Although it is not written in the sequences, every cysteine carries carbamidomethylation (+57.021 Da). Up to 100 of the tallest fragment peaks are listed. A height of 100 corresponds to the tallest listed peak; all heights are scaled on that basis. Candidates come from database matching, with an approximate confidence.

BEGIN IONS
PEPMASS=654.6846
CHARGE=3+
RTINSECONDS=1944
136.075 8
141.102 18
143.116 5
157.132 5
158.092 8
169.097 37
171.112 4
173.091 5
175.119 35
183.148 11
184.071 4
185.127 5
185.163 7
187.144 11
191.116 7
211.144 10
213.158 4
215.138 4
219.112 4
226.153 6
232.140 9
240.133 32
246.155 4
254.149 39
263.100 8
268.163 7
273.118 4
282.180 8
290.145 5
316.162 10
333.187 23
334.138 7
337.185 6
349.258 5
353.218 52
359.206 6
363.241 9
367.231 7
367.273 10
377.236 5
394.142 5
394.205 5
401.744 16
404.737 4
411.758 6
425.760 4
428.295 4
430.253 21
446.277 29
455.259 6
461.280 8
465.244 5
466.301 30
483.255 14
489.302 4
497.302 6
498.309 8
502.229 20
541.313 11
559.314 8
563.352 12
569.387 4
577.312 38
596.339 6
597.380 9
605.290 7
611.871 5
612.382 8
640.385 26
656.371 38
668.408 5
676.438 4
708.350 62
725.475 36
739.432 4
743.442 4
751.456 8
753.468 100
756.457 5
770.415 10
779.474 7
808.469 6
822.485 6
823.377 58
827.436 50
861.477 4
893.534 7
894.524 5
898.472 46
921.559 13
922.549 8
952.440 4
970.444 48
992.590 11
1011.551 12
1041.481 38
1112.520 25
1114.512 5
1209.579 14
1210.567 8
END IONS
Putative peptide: LPK[Dimethyl]MVGVPAAFDMMLTGR 90%
Molecular formula: C88H148N22O22S3; Calculated monoisotopic mass: 1961.0301 Da; Error: +1.0 ppm; Cleavages seen: 14 of 17; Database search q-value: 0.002; Source protein: Trifunctional enzyme subunit alpha, mitochondrial (Hadha, Q8BMS1); Protein positions: 188-205; Organism: Mus musculus; Neutral mass: 1961.032 Da; Order taken from the database: L1-P2, G6-V7, M14-L15
Fragment annotation: y_1 at 175.119; y_2 at 232.140; y_3 at 333.187; y_5 at 577.312; y_6 at 708.350; y_7 at 823.377; y_8 at 970.444; y_9 at 1041.481; y_10 at 1112.520; y_11 at 1209.579; y_11(2+) at 605.290; b_2 at 211.144; b_3 at 367.273; b_4 at 498.309; b_5 at 597.380; b_7 at 753.468; b_7(2+) at 377.236; b_8(2+) at 425.760; b_9 at 921.559; b_9(2+) at 461.280; b_10 at 992.590; y_1-NH3 at 158.092; y_3-NH3 at 316.162; y_8-H2O at 952.440; b_3-H2O at 349.258; a_2 at 183.148; a_5 at 569.387; a_7 at 725.475; int(PA-CO) at 141.102; int(PA) at 169.097; int(LT-CO) at 187.144; int(AF-CO) at 191.116; int(LT) at 215.138; int(AF) at 219.112; int(PAA) at 240.133; int(GVP) at 254.149; int(FD) at 263.100; int(VPA) at 268.163; int(AFD) at 334.138; int(VGVP) at 353.218; int(FDM) at 394.142; int(PAAFD) at 502.229; int(PK[Dimethyl]MVG) at 541.313; int(PK[Dimethyl]MVGV) at 640.385

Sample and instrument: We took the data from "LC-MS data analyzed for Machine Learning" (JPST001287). The biological source of the sample is Mus musculus. Liver homogenized in phase-transfer surfactant, reduced (TCEP), alkylated (iodoacetamide), digested with trypsin and Lys-C, StageTip C18 desalted; optional light/heavy dimethyl labelling; nanoLC (EASY-nLC 1000, C18) with Q Exactive MS/MS. Protease for the digest: trypsin. Tandem mass spectra were obtained on Q Exactive.